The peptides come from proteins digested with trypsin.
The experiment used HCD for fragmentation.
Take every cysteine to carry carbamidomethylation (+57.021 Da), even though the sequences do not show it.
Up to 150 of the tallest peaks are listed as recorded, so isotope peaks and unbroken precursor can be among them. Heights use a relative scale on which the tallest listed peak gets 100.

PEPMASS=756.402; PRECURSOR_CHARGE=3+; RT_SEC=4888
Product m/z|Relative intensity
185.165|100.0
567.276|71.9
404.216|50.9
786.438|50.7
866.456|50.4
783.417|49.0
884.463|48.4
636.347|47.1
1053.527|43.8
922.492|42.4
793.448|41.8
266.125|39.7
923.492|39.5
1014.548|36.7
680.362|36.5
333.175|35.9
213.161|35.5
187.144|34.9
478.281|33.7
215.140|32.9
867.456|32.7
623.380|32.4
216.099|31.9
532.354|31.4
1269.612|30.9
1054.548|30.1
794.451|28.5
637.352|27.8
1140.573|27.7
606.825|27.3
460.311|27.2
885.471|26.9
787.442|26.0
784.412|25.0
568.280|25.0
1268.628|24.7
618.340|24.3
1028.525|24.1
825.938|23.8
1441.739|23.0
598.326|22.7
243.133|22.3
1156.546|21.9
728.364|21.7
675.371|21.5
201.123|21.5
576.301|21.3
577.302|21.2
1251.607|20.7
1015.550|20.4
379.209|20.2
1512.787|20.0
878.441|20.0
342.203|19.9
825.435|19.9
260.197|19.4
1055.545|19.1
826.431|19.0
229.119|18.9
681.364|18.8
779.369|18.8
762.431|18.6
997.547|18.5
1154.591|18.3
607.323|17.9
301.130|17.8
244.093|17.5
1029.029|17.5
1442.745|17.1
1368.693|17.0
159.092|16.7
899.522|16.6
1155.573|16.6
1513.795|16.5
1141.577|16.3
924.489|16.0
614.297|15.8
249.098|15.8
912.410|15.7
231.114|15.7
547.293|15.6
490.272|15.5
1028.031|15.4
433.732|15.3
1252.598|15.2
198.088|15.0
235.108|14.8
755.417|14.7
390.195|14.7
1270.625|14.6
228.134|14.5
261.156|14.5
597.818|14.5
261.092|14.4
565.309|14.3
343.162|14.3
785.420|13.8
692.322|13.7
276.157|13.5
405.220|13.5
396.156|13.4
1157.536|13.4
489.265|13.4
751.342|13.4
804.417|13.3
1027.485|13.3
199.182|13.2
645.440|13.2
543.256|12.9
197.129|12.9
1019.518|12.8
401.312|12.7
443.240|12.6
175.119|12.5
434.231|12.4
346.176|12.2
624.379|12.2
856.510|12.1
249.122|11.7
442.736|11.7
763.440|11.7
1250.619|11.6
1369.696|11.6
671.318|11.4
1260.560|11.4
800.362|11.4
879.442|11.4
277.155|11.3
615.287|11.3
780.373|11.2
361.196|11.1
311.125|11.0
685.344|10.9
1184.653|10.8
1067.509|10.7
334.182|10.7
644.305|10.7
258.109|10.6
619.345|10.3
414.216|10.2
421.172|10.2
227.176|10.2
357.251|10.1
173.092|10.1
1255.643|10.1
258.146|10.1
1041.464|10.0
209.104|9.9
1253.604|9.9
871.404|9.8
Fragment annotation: y2 at 260.197, y3++ at 187.144, y4 at 460.311, y5 at 623.380, y6 at 786.438, y7 at 899.522, y8 at 1014.548, y10 at 1184.653, y13 at 1441.739, y14 at 1512.787, y15++ at 825.435, y18++ at 1028.031, b2 at 213.161, b3 at 342.203, b5 at 618.340, b11 at 1140.573, b13 at 1368.693, y18-NH3++ at 1019.518, a2 at 185.165, internal AGE at 258.109, internal HAG at 266.125, internal LYH at 414.216, internal ELYH at 543.256, b5 isotope at 619.345, y5 isotope at 624.379, y6 isotope at 787.442, y15++ isotope at 825.938, y8 isotope at 1015.550, y18++ isotope at 1028.525, y18++ 2nd isotope at 1029.029, b11 isotope at 1141.577, b13 isotope at 1369.696, y13 isotope at 1442.745, y14 isotope at 1513.795
Proposed peptides:
1. IVELYHAGEAGLDLYYSLLK	90%
Mods: none
Molecular formula: C107H163N23O31
Calculated mass: 2266.1885 Da
Intensity explained: 26%
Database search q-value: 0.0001
Order taken from the database: I1-V2, L4-Y5, G8-A10, L19-K20